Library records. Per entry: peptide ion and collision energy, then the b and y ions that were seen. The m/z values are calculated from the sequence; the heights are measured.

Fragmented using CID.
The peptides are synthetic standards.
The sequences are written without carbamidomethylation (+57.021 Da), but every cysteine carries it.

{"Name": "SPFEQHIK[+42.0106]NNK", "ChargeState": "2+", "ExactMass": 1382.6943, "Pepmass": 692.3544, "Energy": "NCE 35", "mz": [261.16, 332.16, 363.66, 375.20, 398.23, 461.20, 462.26, 505.26, 526.78, 545.30, 562.28, 589.26, 600.31, 619.30, 648.84, 658.39, 726.32, 795.45, 839.40, 923.51, 1009.51, 1052.55, 1123.55, 1199.62, 1237.60], "RelativeIntensity": [6.0, 8.0, 1.0, 27.0, 3.0, 16.0, 6.0, 3.0, 16.0, 96.0, 5.0, 19.0, 100.0, 12.0, 33.0, 61.0, 21.0, 62.0, 54.0, 33.0, 51.0, 39.0, 16.0, 15.0, 15.0], "assignment": ["y2", "b3", "b6++", "y3", "y6++", "b4", "y7++", "b8++", "y8++", "y4", "b9++", "b5", "y9++", "b10++", "y10++", "y5", "b6", "y6", "b7", "y7", "b8", "y8", "b9", "y9", "b10"]}

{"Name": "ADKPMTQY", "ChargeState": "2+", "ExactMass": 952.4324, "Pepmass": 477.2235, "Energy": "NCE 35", "mz": [182.08, 187.07, 272.13, 310.14, 315.17, 322.66, 384.19, 386.69, 411.19, 412.22, 441.70, 543.26, 639.28, 644.31, 767.38, 772.37, 882.40], "RelativeIntensity": [73.6, 9.7, 2.8, 19.4, 8.3, 1.4, 4.2, 41.7, 13.9, 4.2, 4.2, 15.3, 48.6, 25.0, 22.2, 100.0, 1.4], "assignment": ["y1", "b2", "b5++", "y2", "b3", "b6++", "y6++", "b7++", "y3", "b4", "y7++", "b5", "y5", "b6", "y6", "b7", "y7"]}

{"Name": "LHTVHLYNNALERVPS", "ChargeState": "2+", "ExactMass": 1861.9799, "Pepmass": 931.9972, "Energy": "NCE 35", "mz": [352.20, 451.27, 458.27, 587.31, 588.33, 700.40, 701.41, 706.87, 756.40, 771.44, 781.42, 806.93, 830.95, 864.47, 875.46, 879.48, 885.48, 978.52, 999.52, 1092.56, 1162.59, 1163.60, 1275.67, 1276.68, 1405.72, 1412.73, 1511.80, 1612.84, 1660.89], "RelativeIntensity": [2.0, 2.0, 3.0, 2.0, 4.0, 2.0, 7.0, 3.0, 4.0, 2.0, 25.0, 5.0, 100.0, 3.0, 5.0, 8.0, 3.0, 2.0, 5.0, 1.0, 12.0, 11.0, 8.0, 8.0, 3.0, 10.0, 2.0, 2.0, 2.0], "assignment": ["b3", "b4", "y4", "y5", "b5", "y6", "b6", "y12++", "y13++", "y7", "b13++", "y14++", "b14++", "b7", "y15++", "b15++", "y8", "b8", "y9", "b9", "y10", "b10", "y11", "b11", "b12", "y12", "y13", "y14", "b14"]}